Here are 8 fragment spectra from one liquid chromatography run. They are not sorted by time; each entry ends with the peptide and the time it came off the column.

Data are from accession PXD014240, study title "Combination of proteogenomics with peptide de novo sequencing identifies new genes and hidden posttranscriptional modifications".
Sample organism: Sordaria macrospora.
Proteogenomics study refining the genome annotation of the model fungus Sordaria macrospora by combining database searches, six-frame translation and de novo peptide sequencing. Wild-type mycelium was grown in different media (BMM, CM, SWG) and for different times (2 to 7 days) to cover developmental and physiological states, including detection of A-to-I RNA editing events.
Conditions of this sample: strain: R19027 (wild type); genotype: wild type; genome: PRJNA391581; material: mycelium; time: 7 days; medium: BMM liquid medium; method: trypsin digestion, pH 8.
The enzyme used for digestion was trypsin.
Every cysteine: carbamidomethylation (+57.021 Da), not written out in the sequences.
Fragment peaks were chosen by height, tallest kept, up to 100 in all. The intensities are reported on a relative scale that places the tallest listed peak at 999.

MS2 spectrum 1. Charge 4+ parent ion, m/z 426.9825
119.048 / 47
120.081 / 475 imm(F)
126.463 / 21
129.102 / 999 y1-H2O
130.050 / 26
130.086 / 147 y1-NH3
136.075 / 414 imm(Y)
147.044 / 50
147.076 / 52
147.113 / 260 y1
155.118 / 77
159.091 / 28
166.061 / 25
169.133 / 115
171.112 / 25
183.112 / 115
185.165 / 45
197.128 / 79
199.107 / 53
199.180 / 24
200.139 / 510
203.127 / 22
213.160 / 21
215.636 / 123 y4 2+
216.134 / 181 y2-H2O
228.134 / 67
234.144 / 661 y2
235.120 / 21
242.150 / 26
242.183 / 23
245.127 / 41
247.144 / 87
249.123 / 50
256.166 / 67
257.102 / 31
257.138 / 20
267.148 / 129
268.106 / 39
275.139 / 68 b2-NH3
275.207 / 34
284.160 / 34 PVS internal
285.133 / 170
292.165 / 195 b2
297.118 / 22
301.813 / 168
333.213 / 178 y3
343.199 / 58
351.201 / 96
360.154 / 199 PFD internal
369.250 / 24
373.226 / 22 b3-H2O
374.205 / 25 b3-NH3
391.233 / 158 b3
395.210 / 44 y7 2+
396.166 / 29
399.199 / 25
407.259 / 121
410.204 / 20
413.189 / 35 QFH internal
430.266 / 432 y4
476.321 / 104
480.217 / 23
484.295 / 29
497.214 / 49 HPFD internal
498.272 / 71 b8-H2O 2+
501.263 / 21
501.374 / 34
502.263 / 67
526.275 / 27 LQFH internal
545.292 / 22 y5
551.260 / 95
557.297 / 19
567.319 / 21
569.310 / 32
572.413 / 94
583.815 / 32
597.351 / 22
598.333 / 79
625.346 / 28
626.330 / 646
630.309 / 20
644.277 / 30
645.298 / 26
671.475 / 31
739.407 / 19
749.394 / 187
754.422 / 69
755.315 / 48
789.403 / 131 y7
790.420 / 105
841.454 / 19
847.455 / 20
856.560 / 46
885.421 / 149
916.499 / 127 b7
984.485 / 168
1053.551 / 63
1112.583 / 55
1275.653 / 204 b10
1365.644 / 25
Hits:
- YKVLQFHPFDPVSK [high, 99%]
Probable second peptide in the scan: NLGAFFGK (2+), giving b2 228.134, y3 351.201, y5 569.310, y6 626.330, y7 739.407
Recorded at 47.3 min

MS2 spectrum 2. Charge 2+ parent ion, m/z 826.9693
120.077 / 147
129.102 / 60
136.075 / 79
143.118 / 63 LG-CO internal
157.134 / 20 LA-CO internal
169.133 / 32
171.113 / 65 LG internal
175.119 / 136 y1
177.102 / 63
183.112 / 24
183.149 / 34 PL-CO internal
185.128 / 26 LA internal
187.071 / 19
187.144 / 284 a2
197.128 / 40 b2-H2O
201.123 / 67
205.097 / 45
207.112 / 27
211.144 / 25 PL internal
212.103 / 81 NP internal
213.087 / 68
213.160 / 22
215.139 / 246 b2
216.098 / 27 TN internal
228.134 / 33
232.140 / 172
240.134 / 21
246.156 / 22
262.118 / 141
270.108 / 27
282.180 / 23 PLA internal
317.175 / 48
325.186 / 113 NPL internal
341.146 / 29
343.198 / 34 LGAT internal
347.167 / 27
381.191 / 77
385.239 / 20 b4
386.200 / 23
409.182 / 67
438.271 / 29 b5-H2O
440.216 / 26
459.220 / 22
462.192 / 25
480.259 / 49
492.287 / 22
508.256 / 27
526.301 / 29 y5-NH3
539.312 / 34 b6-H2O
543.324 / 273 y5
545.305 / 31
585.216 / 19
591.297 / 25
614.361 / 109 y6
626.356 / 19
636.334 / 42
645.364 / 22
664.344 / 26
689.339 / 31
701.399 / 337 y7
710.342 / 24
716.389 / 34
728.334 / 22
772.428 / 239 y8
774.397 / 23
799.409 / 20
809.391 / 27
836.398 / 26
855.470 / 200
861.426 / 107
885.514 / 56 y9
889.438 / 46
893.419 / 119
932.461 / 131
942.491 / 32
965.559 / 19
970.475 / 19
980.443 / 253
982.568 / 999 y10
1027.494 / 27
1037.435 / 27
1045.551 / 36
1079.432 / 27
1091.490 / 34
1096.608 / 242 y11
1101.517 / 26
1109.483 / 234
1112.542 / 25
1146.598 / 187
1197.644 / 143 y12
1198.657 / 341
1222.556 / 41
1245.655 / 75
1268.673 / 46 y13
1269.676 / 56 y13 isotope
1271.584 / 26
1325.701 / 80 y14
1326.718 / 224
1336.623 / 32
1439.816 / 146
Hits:
- TILGATNPLASAPGTIR [high, 99%]
Recorded at 76.1 min

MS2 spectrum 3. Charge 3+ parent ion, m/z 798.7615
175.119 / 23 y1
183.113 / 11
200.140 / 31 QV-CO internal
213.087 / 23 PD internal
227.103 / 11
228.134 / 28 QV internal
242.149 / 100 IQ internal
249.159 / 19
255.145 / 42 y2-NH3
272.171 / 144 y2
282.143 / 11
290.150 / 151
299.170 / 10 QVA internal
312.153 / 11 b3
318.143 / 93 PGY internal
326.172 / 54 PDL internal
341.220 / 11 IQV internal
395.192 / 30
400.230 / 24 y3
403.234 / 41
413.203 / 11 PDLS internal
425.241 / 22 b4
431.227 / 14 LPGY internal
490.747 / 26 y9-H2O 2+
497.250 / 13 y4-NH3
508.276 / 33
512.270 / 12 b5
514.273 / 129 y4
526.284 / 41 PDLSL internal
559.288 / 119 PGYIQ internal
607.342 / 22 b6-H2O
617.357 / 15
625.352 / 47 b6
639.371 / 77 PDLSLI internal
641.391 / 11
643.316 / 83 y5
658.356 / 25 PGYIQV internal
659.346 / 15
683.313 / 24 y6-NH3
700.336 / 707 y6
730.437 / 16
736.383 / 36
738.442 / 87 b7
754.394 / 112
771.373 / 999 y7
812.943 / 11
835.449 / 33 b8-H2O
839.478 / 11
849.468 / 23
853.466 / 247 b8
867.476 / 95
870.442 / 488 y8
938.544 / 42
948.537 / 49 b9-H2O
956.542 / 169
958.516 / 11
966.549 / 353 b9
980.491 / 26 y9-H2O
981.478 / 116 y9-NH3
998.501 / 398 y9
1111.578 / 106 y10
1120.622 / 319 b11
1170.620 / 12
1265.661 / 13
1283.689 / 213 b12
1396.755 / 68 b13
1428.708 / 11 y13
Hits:
- VPDLSLIDLPGYIQVAGENQPR [high, 99%]
Recorded at 97.8 min

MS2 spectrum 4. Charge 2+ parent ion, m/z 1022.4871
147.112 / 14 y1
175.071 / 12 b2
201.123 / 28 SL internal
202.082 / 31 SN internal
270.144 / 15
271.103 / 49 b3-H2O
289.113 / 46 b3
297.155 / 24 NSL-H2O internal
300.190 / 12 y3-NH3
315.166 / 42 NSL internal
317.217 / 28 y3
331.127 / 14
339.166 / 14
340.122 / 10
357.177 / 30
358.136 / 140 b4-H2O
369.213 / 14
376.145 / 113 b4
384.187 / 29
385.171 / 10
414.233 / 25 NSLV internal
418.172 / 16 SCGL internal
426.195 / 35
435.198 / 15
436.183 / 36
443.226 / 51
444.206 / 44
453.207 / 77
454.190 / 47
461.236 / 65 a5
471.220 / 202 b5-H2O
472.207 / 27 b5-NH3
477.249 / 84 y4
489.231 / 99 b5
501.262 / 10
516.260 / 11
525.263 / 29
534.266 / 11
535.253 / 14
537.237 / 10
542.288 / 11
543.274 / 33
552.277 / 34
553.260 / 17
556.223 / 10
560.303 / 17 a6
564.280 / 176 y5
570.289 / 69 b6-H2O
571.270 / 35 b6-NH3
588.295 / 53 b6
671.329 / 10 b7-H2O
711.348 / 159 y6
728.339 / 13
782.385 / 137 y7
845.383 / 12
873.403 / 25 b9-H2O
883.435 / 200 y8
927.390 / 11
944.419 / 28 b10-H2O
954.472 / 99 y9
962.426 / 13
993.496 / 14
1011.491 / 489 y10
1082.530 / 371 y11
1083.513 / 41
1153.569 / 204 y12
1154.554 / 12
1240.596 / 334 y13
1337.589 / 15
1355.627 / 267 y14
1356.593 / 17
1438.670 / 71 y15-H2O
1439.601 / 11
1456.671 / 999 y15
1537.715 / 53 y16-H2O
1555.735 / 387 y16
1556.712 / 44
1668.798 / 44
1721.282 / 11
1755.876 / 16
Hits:
- SSNSLVTDSAAGATAFSCGLK [high, 99%]
Recorded at 55.5 min

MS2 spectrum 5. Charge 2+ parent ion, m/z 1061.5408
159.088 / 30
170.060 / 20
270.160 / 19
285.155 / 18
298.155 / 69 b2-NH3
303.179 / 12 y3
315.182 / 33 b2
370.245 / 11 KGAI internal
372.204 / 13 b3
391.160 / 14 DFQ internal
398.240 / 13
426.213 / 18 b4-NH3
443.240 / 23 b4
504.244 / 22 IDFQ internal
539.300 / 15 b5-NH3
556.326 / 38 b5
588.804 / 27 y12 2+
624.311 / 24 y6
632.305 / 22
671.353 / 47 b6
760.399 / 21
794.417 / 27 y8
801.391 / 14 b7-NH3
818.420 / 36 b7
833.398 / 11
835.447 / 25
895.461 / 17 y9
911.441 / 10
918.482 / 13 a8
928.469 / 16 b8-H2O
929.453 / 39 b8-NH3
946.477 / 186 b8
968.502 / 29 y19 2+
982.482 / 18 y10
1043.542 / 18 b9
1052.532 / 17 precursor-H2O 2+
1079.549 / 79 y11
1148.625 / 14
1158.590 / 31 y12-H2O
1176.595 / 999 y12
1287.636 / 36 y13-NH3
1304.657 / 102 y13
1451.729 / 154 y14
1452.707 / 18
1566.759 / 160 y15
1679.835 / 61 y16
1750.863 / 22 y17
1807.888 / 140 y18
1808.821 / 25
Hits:
- WKGAIDFQPPSTGLGTYAGR [high, 99%]
Recorded at 60.3 min

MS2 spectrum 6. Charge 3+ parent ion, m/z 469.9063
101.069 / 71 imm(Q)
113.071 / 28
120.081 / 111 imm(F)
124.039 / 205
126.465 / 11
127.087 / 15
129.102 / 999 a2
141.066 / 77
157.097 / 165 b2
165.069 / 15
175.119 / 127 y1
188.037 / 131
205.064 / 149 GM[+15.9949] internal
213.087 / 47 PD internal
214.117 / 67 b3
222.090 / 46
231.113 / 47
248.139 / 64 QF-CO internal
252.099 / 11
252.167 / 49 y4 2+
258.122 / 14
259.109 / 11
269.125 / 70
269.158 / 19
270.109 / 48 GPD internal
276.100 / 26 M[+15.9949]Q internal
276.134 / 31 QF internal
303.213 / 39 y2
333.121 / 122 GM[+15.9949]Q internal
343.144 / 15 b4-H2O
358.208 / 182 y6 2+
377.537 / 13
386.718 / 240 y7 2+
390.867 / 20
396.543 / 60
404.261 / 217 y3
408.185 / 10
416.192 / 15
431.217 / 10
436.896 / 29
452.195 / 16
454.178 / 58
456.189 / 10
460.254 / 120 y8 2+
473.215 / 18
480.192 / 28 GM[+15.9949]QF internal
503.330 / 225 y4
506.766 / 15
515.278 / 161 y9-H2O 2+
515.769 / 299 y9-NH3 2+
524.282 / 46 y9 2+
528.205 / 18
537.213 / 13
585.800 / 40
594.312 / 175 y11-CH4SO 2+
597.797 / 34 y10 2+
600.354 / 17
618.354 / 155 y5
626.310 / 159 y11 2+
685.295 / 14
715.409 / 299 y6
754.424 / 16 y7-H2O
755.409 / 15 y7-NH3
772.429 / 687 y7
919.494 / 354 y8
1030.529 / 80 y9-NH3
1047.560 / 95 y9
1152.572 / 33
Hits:
- GVGM[+15.9949]QFGPDVTKR [high, 99%]
Recorded at 22.4 min

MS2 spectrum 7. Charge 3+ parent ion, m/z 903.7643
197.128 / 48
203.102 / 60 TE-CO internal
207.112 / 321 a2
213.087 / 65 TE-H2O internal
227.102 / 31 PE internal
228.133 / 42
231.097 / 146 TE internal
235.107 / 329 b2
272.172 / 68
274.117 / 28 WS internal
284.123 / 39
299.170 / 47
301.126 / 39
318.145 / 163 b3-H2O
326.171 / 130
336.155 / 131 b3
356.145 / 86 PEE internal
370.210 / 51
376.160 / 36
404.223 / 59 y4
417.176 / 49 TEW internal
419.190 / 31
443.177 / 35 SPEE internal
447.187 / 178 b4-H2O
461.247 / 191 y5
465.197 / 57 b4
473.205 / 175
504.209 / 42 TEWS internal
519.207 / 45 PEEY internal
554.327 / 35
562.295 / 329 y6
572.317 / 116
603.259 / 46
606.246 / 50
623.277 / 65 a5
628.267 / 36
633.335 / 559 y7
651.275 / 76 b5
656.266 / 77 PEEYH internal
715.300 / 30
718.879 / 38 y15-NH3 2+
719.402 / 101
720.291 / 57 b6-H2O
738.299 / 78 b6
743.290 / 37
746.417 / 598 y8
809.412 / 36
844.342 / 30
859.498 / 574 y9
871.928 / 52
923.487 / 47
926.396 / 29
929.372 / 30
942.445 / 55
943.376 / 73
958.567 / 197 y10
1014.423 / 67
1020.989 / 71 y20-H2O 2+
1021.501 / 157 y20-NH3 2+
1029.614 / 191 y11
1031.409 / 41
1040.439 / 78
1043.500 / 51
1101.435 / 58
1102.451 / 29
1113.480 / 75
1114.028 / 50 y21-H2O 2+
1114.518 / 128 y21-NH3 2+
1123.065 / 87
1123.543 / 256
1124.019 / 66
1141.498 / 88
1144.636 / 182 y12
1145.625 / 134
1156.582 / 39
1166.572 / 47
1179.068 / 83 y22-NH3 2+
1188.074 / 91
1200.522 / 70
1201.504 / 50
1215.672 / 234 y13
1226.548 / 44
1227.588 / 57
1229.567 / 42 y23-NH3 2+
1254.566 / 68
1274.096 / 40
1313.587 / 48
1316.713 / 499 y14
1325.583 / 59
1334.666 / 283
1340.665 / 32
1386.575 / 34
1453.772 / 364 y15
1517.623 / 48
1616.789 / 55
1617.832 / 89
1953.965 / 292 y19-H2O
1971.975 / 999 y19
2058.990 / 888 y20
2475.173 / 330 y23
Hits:
- YATEWSPEEYHTADAVILATGASAR [high, 99%]
Recorded at 67.4 min

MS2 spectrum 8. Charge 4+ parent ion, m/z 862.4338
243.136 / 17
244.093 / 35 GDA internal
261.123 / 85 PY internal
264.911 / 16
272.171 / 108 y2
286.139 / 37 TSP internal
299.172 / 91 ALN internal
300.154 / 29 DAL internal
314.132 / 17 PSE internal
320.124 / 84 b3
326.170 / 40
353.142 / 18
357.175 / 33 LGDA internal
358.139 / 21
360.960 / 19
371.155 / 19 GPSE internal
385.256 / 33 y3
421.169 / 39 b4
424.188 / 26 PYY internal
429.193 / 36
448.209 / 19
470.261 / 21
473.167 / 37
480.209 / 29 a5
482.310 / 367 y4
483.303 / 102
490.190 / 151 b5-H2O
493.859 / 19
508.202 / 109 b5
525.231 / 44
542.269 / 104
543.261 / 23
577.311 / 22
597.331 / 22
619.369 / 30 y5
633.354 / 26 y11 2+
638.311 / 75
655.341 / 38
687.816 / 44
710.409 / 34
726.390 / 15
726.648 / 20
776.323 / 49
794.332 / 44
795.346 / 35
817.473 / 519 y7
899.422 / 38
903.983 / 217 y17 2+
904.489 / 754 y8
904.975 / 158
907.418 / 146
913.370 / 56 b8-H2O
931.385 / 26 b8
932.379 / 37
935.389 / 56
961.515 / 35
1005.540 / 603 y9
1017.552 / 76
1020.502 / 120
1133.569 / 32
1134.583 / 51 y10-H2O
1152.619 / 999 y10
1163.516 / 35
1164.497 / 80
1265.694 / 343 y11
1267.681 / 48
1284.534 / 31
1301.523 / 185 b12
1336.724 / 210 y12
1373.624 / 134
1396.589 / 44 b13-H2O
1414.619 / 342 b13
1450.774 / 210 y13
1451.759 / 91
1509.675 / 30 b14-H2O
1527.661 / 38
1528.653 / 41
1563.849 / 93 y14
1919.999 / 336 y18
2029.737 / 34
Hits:
- GFDTSPYYGPSEILLGDALNALFTSPTHPLPR [high, 99%]
Recorded at 118.5 min